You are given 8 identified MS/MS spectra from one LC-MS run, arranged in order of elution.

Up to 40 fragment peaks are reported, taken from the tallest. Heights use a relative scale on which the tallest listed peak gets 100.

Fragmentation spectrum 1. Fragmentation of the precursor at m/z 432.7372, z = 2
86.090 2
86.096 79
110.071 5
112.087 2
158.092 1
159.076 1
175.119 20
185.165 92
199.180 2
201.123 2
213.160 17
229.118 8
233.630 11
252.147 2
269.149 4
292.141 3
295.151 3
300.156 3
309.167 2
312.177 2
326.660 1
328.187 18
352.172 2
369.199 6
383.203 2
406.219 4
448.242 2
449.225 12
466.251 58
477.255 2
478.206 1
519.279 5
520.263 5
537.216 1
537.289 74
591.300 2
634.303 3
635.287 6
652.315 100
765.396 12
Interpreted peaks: 175.119: y1+; 312.177: y2+; 369.199: y3+; 466.251: y4+; 233.630: y4++; 537.289: y5+; 269.149: y5++; 652.315: y6+; 326.660: y6++; 765.396: y7+; 383.203: y7++; 213.160: b2+; 328.187: b3+; 158.092: y1-NH3+; 295.151: y2-NH3+; 352.172: y3-NH3+; 448.242: y4-H2O+; 449.225: y4-NH3+; 520.263: y5-NH3+; 634.303: y6-H2O+; 635.287: y6-NH3+; 185.165: a2+; 201.123: ID-CO internal; 229.118: ID internal; 292.141: PGH internal; 300.156: IDA internal; 86.096: immonium L/I; 110.071: immonium H; 112.087: immonium R-NH3
Match: VIDAPGHR - confident
PTMs: none
Share of listed intensity explained: 96%
Cleavage: one end was not made by the enzyme

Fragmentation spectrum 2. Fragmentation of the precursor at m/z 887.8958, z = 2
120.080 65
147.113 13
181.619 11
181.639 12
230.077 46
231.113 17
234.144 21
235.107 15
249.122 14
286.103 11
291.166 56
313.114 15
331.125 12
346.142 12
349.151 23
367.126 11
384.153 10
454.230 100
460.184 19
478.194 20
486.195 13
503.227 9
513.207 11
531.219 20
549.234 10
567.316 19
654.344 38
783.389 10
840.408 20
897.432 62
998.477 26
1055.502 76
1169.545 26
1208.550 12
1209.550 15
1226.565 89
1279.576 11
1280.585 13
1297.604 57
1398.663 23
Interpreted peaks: 147.113: y1+; 234.144: y2+; 291.166: y3+; 454.230: y4+; 567.316: y5+; 654.344: y6+; 783.389: y7+; 840.408: y8+; 897.432: y9+; 998.477: y10+; 1055.502: y11+; 1169.545: y12+; 1226.565: y13+; 1297.604: y14+; 1398.663: y15+; 230.077: b3+; 478.194: b5+; 549.234: b6+; 1208.550: y13-H2O+; 1209.550: y13-NH3+; 1280.585: y14-NH3+; 460.184: b5-H2O+; 531.219: b6-H2O+; 231.113: FT-H2O internal; 249.122: FT internal; 331.125: GGES internal; 120.080: immonium F
Match: GGDFTAGNGTGGESIYGSK - confident
PTMs: none
Share of listed intensity explained: 85%
Cleavage: one end was not made by the enzyme

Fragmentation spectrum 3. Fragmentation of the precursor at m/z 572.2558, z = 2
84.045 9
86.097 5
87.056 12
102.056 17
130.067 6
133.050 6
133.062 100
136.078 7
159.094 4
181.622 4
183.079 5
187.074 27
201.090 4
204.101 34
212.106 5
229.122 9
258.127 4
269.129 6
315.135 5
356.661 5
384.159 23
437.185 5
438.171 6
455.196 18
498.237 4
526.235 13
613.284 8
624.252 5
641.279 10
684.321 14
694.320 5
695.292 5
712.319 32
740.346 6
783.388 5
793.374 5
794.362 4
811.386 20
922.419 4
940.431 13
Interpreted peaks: 133.062: y1+; 204.101: y2+; 455.196: b5+; 526.235: b6+; 712.319: b7+; 811.386: b8+; 940.431: b9+; 187.074: y2-NH3+; 315.135: y3-H2O+; 437.185: b5-H2O+; 438.171: b5-NH3+; 695.292: b7-NH3+; 793.374: b8-H2O+; 794.362: b8-NH3+; 922.419: b9-H2O+; 498.237: a6+; 684.321: a7+; 783.388: a8+; 183.079: EA-H2O internal; 201.090: EA internal; 212.106: PN internal; 229.122: VE internal; 258.127: AW internal; 269.129: PNG internal; 384.159: PNGD internal; 641.279: PNGDAW internal; 84.045: immonium E-H2O; 87.056: immonium N; 102.056: immonium E; 159.094: immonium W
Match: APNGDAWVEAN - confident
PTMs: none
Share of listed intensity explained: 88%
Cleavage: one end was not made by the enzyme

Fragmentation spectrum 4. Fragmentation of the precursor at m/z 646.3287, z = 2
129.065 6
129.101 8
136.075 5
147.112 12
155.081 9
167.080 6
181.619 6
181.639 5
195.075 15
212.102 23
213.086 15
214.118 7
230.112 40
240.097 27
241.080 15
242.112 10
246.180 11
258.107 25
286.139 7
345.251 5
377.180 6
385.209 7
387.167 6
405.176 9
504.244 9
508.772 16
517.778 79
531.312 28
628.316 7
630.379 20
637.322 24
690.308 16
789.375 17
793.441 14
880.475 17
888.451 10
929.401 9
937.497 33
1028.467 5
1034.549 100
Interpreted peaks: 147.112: y1+; 246.180: y2+; 345.251: y3+; 531.312: y5+; 630.379: y6+; 793.441: y7+; 880.475: y8+; 937.497: y9+; 1034.549: y10+; 517.778: y10++; 258.107: b2+; 129.101: y1-H2O+; 508.772: y10-H2O++; 240.097: b2-H2O+; 241.080: b2-NH3+; 929.401: b9-H2O+; 1028.467: b10-H2O+; 230.112: a2+; 637.322: parent-H2O++; 155.081: PG internal; 242.112: PGS internal; 286.139: VGE internal; 385.209: VGEV internal; 405.176: PGSY internal; 504.244: PGSYV internal; 136.075: immonium Y
Match: QEPGSYVGEVVK - confident
PTMs: none
Share of listed intensity explained: 79%
Cleavage: one end was not made by the enzyme

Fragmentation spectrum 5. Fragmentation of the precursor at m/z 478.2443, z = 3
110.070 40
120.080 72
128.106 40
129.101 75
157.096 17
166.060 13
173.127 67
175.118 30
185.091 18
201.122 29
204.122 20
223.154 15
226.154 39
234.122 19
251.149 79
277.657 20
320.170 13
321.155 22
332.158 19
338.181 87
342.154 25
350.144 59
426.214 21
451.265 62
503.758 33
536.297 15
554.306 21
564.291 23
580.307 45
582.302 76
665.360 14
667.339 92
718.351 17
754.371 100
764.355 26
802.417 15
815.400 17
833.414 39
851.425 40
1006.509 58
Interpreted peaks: 175.118: y1+; 451.265: y3+; 580.307: y4+; 667.339: y5+; 754.371: y6+; 851.425: y7+; 426.214: y7++; 251.149: b2+; 338.181: b3+; 582.302: b5+; 321.155: y2-NH3+; 833.414: y7-H2O+; 320.170: b3-H2O+; 564.291: b5-H2O+; 223.154: a2+; 554.306: a5+; 157.096: SP-CO internal; 185.091: SP internal; 332.158: SPF internal; 110.070: immonium H; 120.080: immonium F
Match: LHSPFPSSEIYR - confident
PTMs: none
Share of listed intensity explained: 61%
Cleavage: one end was not made by the enzyme

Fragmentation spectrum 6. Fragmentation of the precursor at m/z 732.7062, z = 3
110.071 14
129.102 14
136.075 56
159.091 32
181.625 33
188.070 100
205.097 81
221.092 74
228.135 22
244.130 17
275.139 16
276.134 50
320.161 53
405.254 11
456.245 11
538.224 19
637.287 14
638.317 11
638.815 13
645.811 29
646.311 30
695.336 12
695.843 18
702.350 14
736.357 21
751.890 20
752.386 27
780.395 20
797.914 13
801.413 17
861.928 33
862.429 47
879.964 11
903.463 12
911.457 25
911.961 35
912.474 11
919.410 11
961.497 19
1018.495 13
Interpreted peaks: 205.097: y1+; 276.134: y2+; 221.092: b2+; 320.161: b3+; 861.928: b16++; 911.457: b17++; 702.350: y13-H2O++; 228.135: IN internal; 244.130: DK internal; 456.245: INLD internal; 538.224: PSSHE internal; 110.071: immonium H; 136.075: immonium Y; 159.091: immonium W; 862.429: b16++ iso1; 911.961: b17++ iso1
Match: YGVINLDKPANPSSHEVVAW - fairly confident
PTMs: none
Share of listed intensity explained: 54%
Cleavage: one end was not made by the enzyme

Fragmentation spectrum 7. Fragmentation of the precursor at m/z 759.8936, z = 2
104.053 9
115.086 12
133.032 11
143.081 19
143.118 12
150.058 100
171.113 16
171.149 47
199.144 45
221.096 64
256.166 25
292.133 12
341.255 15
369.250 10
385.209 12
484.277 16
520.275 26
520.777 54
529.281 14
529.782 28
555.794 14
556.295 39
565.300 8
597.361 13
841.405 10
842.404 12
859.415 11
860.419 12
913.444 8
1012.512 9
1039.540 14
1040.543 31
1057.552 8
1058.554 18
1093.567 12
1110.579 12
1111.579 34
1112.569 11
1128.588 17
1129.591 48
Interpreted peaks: 150.058: y1+; 221.096: y2+; 292.133: y3+; 199.144: b2+; 256.166: b3+; 369.250: b4+; 484.277: b5+; 597.361: b6+; 1057.552: b11+; 1128.588: b12+; 1039.540: b11-H2O+; 1110.579: b12-H2O+; 171.149: a2+; 341.255: a4+; 115.086: AA-CO internal; 143.081: AA internal; 143.118: GI-CO internal; 171.113: GI internal; 385.209: VGID internal; 104.053: immonium M
Match: VVGIDLGTTNSAVAAM - confident
PTMs: none
Share of listed intensity explained: 54%
Cleavage: one end was not made by the enzyme

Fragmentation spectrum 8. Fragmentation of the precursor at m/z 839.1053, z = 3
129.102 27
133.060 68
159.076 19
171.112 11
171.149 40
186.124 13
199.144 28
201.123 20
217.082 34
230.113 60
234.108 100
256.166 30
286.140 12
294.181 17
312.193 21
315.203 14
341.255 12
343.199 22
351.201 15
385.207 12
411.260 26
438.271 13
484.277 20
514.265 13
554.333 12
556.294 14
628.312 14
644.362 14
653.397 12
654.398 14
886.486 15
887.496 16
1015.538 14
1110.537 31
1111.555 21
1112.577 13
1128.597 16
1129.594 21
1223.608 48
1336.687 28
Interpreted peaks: 133.060: y1+; 234.108: y2+; 644.362: y6+; 886.486: y9+; 1015.538: y10+; 199.144: b2+; 256.166: b3+; 484.277: b5+; 1128.597: b12+; 217.082: y2-NH3+; 1111.555: b12-NH3+; 171.149: a2+; 159.076: GT internal; 171.112: GI internal; 186.124: GK internal; 201.123: VT internal; 286.140: GID internal; 294.181: PTI-H2O internal; 312.193: PTI internal; 385.207: VGID internal; 411.260: PTIV internal; 887.496: y9+ iso1; 1129.594: b12+ iso1
Match: VVGIDLGTTNSAVAAMEGGKPTIVTN - fairly confident
PTMs: none
Share of listed intensity explained: 62%
Cleavage: one end was not made by the enzyme

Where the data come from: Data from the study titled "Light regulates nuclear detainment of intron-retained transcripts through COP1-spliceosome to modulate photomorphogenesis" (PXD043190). Biological source: Arabidopsis thaliana. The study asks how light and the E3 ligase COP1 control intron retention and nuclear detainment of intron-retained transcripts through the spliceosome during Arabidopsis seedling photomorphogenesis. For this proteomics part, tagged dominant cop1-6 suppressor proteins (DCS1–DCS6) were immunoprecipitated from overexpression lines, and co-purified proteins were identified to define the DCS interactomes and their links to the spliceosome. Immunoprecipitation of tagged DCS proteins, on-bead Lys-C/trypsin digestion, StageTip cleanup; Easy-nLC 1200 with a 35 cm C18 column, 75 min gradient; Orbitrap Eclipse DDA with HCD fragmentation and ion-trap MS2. Recorded for this sample: genotype: DCS2 overexpression (YFP tag); treatment: immunoprecipitation bait DCS2 (YFP tag). Digestion: trypsin. Fragmentation by HCD.